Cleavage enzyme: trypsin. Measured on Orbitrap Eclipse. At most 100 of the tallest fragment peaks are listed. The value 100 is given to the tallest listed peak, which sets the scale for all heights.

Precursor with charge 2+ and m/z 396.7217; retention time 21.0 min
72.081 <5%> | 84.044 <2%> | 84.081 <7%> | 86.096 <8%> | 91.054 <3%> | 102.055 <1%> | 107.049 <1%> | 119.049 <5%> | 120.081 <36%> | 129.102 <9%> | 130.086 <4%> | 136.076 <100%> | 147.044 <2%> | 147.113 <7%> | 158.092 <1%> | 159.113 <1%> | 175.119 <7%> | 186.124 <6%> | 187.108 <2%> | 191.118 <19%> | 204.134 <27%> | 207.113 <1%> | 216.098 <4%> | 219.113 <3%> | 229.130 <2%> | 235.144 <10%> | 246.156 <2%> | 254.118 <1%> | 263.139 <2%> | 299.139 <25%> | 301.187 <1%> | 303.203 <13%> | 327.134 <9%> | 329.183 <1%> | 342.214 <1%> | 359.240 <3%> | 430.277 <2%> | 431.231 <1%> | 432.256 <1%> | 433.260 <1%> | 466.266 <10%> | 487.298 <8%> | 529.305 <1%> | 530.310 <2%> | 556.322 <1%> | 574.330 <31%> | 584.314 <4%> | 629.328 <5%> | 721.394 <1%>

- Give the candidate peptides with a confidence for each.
  AFSGAIAR (confident, 99%)

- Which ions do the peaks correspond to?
  y1 175.119
y2 246.156
y3 359.240
y4 430.277
y5 487.298
y6 574.330
y7 721.394
b2 219.113
y1-17 158.092
y2-17 229.130
y3-17 342.214
y6-18 556.322
a2 191.118
internal SGA 216.098
internal SGAI 329.183
imm(L/I) 86.096
imm(F) 120.081

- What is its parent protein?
  5'-3' exoribonuclease, putative (TGME49_305780, S8EYJ2), residues 1023 to 1030.

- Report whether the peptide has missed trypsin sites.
  None present.